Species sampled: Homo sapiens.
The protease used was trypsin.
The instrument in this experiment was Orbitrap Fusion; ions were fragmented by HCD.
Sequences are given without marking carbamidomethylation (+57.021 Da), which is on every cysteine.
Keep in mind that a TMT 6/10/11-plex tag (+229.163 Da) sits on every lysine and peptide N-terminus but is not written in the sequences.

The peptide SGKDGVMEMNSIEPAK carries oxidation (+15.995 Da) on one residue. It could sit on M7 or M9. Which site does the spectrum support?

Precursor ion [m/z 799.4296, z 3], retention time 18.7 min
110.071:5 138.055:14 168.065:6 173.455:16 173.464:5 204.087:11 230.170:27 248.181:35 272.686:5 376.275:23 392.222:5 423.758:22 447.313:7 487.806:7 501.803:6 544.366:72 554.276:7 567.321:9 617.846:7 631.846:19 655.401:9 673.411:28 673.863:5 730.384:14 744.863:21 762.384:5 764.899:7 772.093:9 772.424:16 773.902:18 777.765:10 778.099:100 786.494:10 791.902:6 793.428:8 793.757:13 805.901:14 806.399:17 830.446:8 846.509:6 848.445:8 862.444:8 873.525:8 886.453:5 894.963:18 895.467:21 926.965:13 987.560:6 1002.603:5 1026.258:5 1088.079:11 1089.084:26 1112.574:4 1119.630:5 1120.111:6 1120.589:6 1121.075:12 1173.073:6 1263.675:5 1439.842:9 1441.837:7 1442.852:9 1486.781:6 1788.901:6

b7++ at 567.321 and b8++ at 631.846 can be matched with the modification on M9, but not with it on M7. With the modification at M9, the peptide reads SGKDGVMEM(+15.99)NSIEPAK.

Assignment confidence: almost certain
Annotation: whole tag 230.17; y3++ 272.69; y1 376.28; b4++ 423.76; y2 447.31; b6++ 501.80; y3 544.37; b7++ 567.32; b8++ 631.85; y4-H2O 655.40; y4 673.41; b10++ 762.38; prec-CH4SO+++ 778.10; y5 786.49; prec-H2O+++ 793.43; prec-NH3+++ 793.76; b11++ 805.90; b11++ 13C 806.40; b4 846.51; b12++ 862.44; y6 873.53; b13++ 926.97; y7 987.56; b6 1002.60; y12-CH4SO 1486.78